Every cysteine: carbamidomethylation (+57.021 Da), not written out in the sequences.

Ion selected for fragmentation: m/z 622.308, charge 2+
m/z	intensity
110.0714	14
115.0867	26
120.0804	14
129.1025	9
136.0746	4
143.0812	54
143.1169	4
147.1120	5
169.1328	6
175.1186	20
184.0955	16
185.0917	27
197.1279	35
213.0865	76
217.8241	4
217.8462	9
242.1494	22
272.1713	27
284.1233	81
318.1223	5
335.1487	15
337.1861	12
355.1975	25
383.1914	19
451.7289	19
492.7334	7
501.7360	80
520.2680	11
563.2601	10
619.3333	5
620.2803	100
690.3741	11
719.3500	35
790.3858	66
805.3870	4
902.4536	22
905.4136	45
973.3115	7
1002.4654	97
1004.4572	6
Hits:
  AAVPDAVGK[+100.0160]CR | almost certain
Order not fixed by the main ion series: none
Interpreted peaks:
110.0714	14	?
115.0867	26	a2
120.0804	14	?
129.1025	9	?
136.0746	4	?
143.0812	54	b2
143.1169	4	?
147.1120	5	?
169.1328	6	internal-VP-CO
175.1186	20	y1
184.0955	16	?
185.0917	27	internal-PD-CO
197.1279	35	internal-VP
213.0865	76	internal-PD
217.8241	4	?
217.8462	9	?
242.1494	22	b3
272.1713	27	?
284.1233	81	internal-PDA
318.1223	5	y2-NH3
335.1487	15	y2
337.1861	12	?
355.1975	25	?
383.1914	19	internal-AVPD
451.7289	19	?
492.7334	7	y8-H2O^2+
501.7360	80	y8^2+
520.2680	11	?
563.2601	10	y3
619.3333	5	?
620.2803	100	y4
690.3741	11	?
719.3500	35	y5
790.3858	66	y6
805.3870	4	?
902.4536	22	?
905.4136	45	y7
973.3115	7	?
1002.4654	97	y8
1004.4572	6	?

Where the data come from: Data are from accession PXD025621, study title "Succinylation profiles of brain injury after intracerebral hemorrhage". The sample comes from Mus musculus. Digest: trypsin. These are HCD spectra acquired on Q Exactive HF.